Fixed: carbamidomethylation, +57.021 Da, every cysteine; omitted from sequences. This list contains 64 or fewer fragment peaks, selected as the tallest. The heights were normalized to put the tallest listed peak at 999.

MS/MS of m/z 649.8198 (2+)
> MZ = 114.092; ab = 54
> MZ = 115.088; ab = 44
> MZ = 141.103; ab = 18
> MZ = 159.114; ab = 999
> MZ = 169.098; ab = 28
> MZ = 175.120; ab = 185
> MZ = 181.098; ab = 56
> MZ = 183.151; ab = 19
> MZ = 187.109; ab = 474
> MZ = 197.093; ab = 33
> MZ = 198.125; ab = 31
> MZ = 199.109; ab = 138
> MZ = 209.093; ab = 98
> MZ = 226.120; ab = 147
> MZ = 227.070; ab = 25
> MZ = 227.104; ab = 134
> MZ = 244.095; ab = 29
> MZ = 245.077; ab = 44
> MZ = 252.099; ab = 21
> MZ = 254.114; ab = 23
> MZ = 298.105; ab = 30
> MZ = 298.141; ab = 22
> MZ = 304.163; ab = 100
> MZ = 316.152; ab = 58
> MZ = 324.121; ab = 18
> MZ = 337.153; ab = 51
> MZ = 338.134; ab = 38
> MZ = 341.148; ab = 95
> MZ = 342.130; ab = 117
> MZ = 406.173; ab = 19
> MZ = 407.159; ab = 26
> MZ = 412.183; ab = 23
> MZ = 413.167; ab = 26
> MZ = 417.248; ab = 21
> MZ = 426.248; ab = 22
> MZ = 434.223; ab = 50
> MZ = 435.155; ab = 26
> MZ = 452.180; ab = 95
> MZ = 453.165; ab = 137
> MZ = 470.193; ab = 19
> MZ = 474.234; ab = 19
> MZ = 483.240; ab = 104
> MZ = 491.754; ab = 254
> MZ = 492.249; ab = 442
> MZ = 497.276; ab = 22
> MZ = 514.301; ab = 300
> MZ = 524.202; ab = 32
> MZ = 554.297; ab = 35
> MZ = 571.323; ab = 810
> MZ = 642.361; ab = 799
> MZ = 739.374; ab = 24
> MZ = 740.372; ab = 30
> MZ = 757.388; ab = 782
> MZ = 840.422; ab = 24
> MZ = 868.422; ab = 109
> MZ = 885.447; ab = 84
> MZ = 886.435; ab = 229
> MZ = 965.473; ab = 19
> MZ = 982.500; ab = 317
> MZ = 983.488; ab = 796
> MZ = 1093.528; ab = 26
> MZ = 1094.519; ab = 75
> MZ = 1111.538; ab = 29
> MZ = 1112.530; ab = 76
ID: SVEPQ(deam)DAGPLER [95%]
PTMs: deamidation on Q5
Theoretical neutral mass: 1297.6150 Da
Intensity explained: 81%
Organism: Homo sapiens
Observed mass: 1297.625 Da
Annotation:
159.114,a2
169.098,b2-H2O
175.120,y1
187.109,b2
199.109,internal EP-CO
209.093,internal EP-H2O
226.120,internal AGP
227.104,internal EP
244.095,internal DAG
245.077,internal Q(deam)D
298.141,b3-H2O
304.163,y2
316.152,b3
341.148,internal DAGP
342.130,internal PQ(deam)D
413.167,internal PQ(deam)DA
417.248,y3
470.193,internal PQ(deam)DAG
483.240,y9-H2O++
492.249,y9++
497.276,y4-NH3
514.301,y4
554.297,y5-NH3
571.323,y5
642.361,y6
739.374,y7-H2O
757.388,y7
868.422,y8-H2O
886.435,y8
965.473,y9-H2O
983.488,y9
1094.519,y10-H2O
1112.530,y10

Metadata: Species: Homo sapiens. Proteolysis was carried out with trypsin. Fragmentation used: HCD.